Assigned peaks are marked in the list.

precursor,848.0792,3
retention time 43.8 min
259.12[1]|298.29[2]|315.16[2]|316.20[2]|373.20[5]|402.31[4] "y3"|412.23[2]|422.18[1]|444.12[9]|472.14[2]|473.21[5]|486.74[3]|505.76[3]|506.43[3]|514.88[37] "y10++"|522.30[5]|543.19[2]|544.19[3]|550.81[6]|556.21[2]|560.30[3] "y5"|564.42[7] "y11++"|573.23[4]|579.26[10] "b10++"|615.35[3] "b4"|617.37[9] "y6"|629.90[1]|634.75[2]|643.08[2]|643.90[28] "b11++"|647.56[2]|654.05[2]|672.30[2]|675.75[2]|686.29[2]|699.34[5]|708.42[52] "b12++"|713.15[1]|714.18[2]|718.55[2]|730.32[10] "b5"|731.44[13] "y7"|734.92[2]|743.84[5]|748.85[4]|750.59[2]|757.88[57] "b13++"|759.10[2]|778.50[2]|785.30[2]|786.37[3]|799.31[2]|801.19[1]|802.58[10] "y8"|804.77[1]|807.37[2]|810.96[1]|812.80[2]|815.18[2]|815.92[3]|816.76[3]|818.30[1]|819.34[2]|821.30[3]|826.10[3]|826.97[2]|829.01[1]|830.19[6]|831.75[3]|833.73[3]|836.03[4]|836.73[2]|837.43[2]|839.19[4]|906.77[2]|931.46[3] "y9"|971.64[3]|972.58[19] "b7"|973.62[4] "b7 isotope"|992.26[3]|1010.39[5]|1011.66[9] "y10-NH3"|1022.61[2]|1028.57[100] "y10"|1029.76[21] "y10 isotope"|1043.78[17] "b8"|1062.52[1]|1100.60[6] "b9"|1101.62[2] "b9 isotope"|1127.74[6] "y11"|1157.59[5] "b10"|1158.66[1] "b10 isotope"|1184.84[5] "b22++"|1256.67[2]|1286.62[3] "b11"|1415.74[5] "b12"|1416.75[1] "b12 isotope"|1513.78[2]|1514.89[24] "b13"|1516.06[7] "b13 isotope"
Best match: (tmt)-GQEADLEAGGEEVPEANGSAGK(ac)R
How sure: almost certain
Close rivals: none found
PTMs: a TMT 6/10/11-plex tag on the N-terminus and acetylation on K22
Monoisotopic mass: 2541.2146 Da
Cleavages seen: 16 of 22
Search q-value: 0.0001
From protein: Cell growth-regulating nucleolar protein (LYAR, Q9NX58)
Species: Homo sapiens
Observed mass: 2541.216 Da
Order not shown by the fragments: G1-A4, L6-E7, S19-A20, G21-K22

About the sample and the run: The origin of the sample is Homo sapiens. Recorded for this sample: material: cells; health: high grade serous ovarian cancer; extract: acetyl-lysine peptide enrichment (acetylome); multiplexed conditions: cell line pairs (platinum-sensitive and resistant), carboplatin 8 h, 24 h or vehicle, plus bridge channel. enzyme=trypsin. Instrument used: Orbitrap Fusion. Fragmentation used: CID. Fragment masses are of low resolution, good to about 0.5 m/z.